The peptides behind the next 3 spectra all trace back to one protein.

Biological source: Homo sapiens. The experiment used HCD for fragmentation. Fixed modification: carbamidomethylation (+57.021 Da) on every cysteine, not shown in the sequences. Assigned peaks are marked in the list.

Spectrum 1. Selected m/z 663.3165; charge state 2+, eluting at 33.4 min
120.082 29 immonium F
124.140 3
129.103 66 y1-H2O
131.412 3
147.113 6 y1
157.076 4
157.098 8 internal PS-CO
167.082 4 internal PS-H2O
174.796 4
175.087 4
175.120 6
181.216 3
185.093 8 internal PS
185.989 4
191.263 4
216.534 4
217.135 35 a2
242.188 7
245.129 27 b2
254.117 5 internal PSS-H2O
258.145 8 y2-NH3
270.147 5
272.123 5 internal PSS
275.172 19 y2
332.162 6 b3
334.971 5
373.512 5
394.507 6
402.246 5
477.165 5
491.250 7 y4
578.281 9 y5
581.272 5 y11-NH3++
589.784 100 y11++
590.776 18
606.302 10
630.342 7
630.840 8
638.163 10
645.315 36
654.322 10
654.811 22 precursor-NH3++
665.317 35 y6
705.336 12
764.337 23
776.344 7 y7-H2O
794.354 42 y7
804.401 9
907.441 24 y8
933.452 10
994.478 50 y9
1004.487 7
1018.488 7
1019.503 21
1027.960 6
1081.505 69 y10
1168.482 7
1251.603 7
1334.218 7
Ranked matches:
1. FPSSLESSSEQK (secure)

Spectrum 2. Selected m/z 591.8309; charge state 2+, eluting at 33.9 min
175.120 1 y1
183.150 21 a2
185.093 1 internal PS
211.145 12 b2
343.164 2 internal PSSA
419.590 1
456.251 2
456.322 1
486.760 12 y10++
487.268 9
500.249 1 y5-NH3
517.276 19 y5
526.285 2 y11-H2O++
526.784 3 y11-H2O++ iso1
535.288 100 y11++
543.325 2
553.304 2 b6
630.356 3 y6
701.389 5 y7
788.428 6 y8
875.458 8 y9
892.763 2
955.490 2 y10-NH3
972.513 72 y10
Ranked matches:
1. LPPSSALPSGTR (secure)

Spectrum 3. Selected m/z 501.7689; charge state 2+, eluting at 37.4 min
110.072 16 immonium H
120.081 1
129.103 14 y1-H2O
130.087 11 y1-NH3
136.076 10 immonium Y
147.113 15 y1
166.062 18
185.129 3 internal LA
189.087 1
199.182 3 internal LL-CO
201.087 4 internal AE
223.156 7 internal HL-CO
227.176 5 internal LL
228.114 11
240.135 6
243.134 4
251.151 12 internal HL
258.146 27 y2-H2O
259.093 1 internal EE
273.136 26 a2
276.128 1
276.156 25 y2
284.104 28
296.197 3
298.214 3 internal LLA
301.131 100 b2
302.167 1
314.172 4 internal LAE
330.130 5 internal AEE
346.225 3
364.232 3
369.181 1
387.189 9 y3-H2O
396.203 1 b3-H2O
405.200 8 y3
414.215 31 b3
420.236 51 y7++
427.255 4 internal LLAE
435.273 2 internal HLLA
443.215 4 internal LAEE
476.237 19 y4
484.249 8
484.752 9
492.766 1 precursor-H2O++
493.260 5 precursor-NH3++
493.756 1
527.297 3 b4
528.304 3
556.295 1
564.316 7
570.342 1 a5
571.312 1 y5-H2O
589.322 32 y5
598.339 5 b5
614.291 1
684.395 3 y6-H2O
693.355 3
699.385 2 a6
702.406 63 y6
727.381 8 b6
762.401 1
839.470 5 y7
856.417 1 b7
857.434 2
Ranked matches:
1. YHLLAEEK (secure)

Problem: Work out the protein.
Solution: TIR domain-containing adapter molecule 1 (TICAM1, Q8IUC6).

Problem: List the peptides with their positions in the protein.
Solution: YHLLAEEK (100-107), LPPSSALPSGTR (165-176), FPSSLESSSEQK (382-393).

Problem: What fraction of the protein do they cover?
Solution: Of the 712 residues in the protein, the peptides cover 32, or 4%.